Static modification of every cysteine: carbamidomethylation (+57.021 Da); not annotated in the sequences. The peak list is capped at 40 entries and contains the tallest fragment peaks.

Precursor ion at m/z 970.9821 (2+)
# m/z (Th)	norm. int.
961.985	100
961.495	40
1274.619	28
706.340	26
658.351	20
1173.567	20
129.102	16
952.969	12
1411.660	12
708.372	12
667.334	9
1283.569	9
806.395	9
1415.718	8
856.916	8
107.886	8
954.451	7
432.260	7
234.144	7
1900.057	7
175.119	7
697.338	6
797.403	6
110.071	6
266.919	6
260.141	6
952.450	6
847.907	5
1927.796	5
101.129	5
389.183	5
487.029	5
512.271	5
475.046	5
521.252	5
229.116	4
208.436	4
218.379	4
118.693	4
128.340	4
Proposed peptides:
  EVTSLHTGESELPEGVTR, probability 0.99
Mods: none
Monoisotopic mass: 1939.9487 Da
Mass error: +0.5 ppm
Explained intensity: 62%
Cleavages seen: 10 of 17
Precursor neutral mass: 1939.950 Da
Residues the ladder does not order: E1-V2, S4-L5, G8-E9, E11-L12, P13-E14, G15-T17
Identified fragments:
110.07  imm H
175.12  y1
229.12  b2
432.26  y4
512.27  b5-H2O
521.25  b10²⁺
658.35  y6
667.33  b6
697.34  y13-H2O²⁺
706.34  y13²⁺
797.40  y15-H2O²⁺
806.40  y15²⁺
847.91  y16-H2O²⁺
856.92  y16²⁺
954.45  b9
961.99  precursor-H2O²⁺
1173.57  y11
1274.62  y12
1411.66  y13

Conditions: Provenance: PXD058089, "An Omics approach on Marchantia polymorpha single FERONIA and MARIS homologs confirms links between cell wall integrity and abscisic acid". Material from Marchantia polymorpha was analysed. Recorded for this sample: run type: fraction series; material: thallus with rhizoids; pooled conditions: Tak-1, Tak-2, Mpfer-1, Mpmri-1; extract: strong cation exchange fractionation; fraction: SCX fraction 7. Enzyme used for proteolysis: trypsin. Tandem mass spectra were obtained on Q Exactive Plus by means of HCD fragmentation.